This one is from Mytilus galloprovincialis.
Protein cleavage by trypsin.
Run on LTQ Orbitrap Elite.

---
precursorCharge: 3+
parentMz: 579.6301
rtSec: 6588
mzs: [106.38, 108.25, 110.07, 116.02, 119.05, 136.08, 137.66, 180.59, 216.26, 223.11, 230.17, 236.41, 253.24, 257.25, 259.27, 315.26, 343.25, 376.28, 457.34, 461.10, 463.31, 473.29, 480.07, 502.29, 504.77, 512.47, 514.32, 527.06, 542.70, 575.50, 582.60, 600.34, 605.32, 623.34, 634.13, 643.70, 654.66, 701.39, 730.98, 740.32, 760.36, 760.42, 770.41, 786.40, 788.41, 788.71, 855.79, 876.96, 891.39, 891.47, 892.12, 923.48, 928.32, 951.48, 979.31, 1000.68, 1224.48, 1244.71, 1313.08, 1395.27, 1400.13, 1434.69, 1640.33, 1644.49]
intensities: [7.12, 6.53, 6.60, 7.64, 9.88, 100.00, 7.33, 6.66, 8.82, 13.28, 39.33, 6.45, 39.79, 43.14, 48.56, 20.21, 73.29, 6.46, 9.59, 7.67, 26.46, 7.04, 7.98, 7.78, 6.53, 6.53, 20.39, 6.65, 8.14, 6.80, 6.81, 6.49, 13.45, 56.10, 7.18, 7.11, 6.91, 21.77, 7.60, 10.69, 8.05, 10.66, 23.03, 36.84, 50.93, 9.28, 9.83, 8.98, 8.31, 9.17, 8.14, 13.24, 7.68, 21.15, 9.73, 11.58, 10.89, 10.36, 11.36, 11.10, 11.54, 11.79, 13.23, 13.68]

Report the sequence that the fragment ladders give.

With a charge of 3+, the precursor at m/z 579.6301 amounts to 1735.868 Da as a neutral molecule.

Take water plus a proton (19.018) as the start and read the y series from the C-terminus:
y1 376.28: +357.26 = K(+229.16)
y2 463.31: +87.03 = S
y3 623.34: +160.03 = C(+57.02)
y4 786.40: +163.06 = Y
Remaining mass between the last y ion and MH+: 950.48 = a gap of unknown composition

In the b series, reading runs from the N-terminus and begins at a proton (1.007):
b1 343.25: +342.24 = L/I with the terminal +229.16
b3 600.34: +257.09 = a gap that could be C(+57.02) + P, or E + Q
b4 701.39: +101.05 = T
b5 788.41: +87.02 = S
b6 951.48: +163.07 = Y

Reading, N- to C-terminus: (+229.16)-L<257.09>TSYYC(+57.02)SK(+229.16) (unresolved stretches are given as masses). I and L are not distinguished.

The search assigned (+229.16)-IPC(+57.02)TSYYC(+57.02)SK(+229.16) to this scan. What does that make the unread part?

257.09 Da is PC(+57.02), whose residues add up to 257.083.
The peptide's calculated mass is 1735.868 Da.

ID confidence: very high, 99%
Peak identities: immonium Y at 136.08; intact tag at 230.17; a1 at 315.26; b1 at 343.25; y1 at 376.28; y2 at 463.31; b3 at 600.34; y3-H2O at 605.32; y3 at 623.34; b4 at 701.39; a5 at 760.42; b5-H2O at 770.41; y4 at 786.40; b5 at 788.41; a6 at 923.48; b6 at 951.48